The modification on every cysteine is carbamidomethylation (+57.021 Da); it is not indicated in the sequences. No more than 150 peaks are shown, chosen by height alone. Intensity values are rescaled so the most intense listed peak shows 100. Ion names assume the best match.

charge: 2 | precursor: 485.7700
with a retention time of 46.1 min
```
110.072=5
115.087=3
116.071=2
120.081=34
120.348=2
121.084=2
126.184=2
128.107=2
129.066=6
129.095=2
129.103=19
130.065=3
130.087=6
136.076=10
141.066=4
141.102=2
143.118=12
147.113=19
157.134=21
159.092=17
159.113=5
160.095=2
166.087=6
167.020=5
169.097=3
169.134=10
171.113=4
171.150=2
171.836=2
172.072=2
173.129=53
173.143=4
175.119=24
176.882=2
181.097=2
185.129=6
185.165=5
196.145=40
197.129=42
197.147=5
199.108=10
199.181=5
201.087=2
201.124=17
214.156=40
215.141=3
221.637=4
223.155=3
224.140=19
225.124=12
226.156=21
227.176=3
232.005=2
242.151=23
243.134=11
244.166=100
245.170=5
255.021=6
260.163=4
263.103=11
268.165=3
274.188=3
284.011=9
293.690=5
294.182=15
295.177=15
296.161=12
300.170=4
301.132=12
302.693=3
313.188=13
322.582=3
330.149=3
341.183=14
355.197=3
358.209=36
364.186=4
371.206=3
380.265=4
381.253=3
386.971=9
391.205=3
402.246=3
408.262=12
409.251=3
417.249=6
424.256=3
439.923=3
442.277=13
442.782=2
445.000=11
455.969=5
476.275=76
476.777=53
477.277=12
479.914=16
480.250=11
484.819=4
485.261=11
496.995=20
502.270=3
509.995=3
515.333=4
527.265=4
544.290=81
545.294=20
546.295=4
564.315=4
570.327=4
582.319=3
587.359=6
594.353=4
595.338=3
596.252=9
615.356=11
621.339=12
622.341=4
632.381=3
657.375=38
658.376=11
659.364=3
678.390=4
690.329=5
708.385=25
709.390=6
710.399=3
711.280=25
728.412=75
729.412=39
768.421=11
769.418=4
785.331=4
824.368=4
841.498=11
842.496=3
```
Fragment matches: 129.103 = y1-H2O, 130.087 = y1-NH3, 147.113 = y1, 157.134 = internal LA-CO, 159.092 = imm. W, 160.095 = imm. W iso1, 185.129 = internal LA, 214.156 = a2, 224.140 = b2-H2O, 225.124 = b2-NH3, 226.156 = y2-H2O, 242.151 = b2, 244.166 = y2, 245.170 = y2 iso1, 295.177 = b3-H2O, 296.161 = b3-NH3, 300.170 = internal LW, 301.132 = internal WN, 313.188 = b3, 341.183 = y3-NH3, 358.209 = y3, 371.206 = internal ALW, 408.262 = b4-H2O, 476.275 = precursor-H2O++, 476.777 = precursor-H2O++ iso1, 477.277 = precursor-H2O++ iso2, 527.265 = y4-NH3, 544.290 = y4, 545.294 = y4 iso1, 546.295 = y4 iso2, 657.375 = y5, 658.376 = y5 iso1, 708.385 = b6-H2O, 709.390 = b6-H2O iso1, 710.399 = b6-H2O iso2, 728.412 = y6, 729.412 = y6 iso1, 841.498 = y7, 842.496 = y7 iso1
Shortlist: {"QLALWNPK as its M+1 isotope": 0.90}
Modified residues: none
Chemical formula: C46H72N12O11
Residues whose order the peaks leave open: none

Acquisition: The sample under study is from Homo sapiens. The proteins were cleaved with trypsin. Fragmentation was done with HCD.